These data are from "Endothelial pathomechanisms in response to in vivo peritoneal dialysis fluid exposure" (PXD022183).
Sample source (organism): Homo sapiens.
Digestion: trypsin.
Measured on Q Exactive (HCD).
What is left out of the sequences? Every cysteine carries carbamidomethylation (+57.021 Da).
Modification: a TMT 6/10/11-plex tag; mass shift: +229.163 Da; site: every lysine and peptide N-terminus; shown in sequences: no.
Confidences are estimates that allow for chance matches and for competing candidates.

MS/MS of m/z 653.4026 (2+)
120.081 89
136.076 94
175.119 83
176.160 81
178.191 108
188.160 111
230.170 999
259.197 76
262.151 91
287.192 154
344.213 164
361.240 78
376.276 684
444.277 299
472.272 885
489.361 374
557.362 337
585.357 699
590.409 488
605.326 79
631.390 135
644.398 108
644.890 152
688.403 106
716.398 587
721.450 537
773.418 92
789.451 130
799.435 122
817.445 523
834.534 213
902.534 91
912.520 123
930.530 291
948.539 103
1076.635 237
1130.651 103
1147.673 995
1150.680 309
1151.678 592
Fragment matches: {"230.17": "tag ion", "259.20": "a1", "287.19": "b1", "344.21": "b2", "376.28": "y1", "444.28": "a3", "472.27": "b3", "489.36": "y2", "557.36": "a4", "585.36": "b4", "590.41": "y3", "644.40": "p-H2O^2", "644.89": "p-NH3^2", "688.40": "a5", "716.40": "b5", "721.45": "y4", "789.45": "a6", "799.44": "b6-H2O", "817.45": "b6", "834.53": "y5", "902.53": "a7", "912.52": "b7-H2O", "930.53": "b7"}
Candidate sequences:
- GGQIMTLK (confidence 99%)
Modified residues: only the fixed ones
Mass error: +1.1 ppm
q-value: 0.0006
Precursor neutral mass: 1304.791 Da
Residues whose order the peaks leave open: none